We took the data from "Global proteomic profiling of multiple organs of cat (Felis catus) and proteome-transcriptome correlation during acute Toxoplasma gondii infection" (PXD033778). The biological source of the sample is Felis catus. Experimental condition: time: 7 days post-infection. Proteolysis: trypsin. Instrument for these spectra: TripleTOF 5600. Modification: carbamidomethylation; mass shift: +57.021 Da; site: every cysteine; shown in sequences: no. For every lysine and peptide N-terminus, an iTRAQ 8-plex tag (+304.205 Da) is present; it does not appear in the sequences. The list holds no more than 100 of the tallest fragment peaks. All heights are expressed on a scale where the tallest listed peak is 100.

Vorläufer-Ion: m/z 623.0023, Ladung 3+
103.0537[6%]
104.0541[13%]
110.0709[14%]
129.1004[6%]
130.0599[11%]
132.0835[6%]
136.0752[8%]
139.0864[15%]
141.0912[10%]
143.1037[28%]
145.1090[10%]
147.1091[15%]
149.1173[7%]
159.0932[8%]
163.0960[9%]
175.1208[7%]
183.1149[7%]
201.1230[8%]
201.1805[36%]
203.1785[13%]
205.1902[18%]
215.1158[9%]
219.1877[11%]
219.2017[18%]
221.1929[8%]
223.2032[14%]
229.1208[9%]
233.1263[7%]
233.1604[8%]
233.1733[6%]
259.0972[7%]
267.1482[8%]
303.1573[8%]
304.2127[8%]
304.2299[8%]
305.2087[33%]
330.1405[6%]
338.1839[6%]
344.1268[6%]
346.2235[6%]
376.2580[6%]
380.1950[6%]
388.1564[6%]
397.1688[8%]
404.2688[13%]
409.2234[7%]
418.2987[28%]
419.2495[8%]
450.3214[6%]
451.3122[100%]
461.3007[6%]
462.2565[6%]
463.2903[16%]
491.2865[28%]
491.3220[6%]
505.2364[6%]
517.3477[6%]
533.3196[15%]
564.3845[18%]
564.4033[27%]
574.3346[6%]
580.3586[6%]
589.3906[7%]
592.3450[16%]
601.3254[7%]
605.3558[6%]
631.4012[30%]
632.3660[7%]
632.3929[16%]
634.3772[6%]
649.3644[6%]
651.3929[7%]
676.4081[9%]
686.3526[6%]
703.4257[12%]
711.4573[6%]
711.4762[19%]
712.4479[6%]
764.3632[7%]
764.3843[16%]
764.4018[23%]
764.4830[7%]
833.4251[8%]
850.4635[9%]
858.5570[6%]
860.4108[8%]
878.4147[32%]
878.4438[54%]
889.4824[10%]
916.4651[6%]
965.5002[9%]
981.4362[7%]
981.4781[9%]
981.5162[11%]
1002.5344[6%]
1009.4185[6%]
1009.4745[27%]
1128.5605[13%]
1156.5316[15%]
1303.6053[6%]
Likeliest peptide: WTGDNMFFIK (high)
Modifications: only the fixed ones | Precursor error: -5.8 ppm | Share of listed intensity explained: 31% | Bonds covered: 9 of 9 | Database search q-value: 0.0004 | Source protein: Oxidation resistance protein 1 (OXR1, A0ABI7WIA0) | Residues: 807-816 | Residues the ladder does not order: none
Ion assignments: 451.3122 is y1, 564.4033 is y2, 711.4762 is y3, 491.2865 is b1, 592.3450 is b2, 649.3644 is b3, 764.3843 is b4, 878.4438 is b5, 1009.4745 is b6, 1156.5316 is b7, 1303.6053 is b8, 601.3254 is y7-NH3 2+, 574.3346 is b2-H2O, 860.4108 is b5-H2O, 463.2903 is a1, 981.4781 is a6, 104.0541 is Imm-M, 159.0932 is Imm-W